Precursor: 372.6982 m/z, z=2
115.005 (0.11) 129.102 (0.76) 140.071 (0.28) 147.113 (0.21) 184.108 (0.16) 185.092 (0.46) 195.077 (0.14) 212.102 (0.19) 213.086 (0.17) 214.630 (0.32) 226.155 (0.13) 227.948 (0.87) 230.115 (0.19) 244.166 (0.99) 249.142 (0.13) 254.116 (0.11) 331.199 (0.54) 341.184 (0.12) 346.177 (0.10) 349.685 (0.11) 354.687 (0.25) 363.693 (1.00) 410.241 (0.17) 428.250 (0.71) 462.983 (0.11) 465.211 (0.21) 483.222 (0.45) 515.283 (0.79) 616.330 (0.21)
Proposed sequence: QTSPSPK (confidence 99%)
Calculated mass: 743.3814 Da
Error: +0.6 ppm
Matched intensity: 74%
Bond coverage: 6 of 6
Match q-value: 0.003
Observed mass: 743.382 Da
Peptide ends: one end was not made by the enzyme
Residues the ladder does not order: none
Peak annotations: 147.113 is y1, 244.166 is y2, 331.199 is y3, 428.250 is y4, 214.630 is y4++, 515.283 is y5, 616.330 is y6, 230.115 is b2, 129.102 is y1-H2O, 226.155 is y2-H2O, 410.241 is y4-H2O, 249.142 is y5-H2O++, 212.102 is b2-H2O, 213.086 is b2-NH3, 483.222 is b5-H2O, 363.693 is parent-H2O++, 185.092 is SP internal

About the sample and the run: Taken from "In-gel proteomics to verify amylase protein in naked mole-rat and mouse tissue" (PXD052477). Species listed for the study: Mus musculus and Heterocephalus glaber. Proteins were cut into peptides with trypsin. Fragmentation was carried out by HCD, with Orbitrap Exploris 480 as the instrument.